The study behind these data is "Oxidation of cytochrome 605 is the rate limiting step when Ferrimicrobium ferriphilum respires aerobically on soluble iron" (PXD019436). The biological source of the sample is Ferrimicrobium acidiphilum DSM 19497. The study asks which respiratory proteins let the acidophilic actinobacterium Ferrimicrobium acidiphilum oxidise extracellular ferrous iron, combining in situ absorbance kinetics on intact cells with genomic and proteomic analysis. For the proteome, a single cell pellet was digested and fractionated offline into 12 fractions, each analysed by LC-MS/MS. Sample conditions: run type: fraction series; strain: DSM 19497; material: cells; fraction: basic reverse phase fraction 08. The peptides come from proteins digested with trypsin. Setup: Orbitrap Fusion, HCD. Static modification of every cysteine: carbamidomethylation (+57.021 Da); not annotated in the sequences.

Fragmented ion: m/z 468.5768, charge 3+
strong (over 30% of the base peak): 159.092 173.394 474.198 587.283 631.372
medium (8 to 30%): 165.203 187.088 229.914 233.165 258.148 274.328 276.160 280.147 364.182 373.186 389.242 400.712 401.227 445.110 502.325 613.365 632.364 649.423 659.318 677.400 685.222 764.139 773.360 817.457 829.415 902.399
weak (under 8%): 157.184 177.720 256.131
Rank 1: SRN(+0.98)DLWEIIEK
Estimated confidence: 95%
PTMs: deamidation on N3
Formula: C62H98N16O21
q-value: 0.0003
Protein match: Daunorubicin/doxorubicin resistance ATP-binding protein DrrA (drrA1, A0A0D8FWB1)
Position in protein: 171-181
Annotated peaks: 159.092: imm W; 258.148: y2-H2O; 276.160: y2; 389.242: y3; 400.712: y6-NH3 2+; 474.198: b4; 502.325: y4; 587.283: b5; 613.365: y5-H2O; 631.372: y5; 773.360: b6; 817.457: y6; 902.399: b7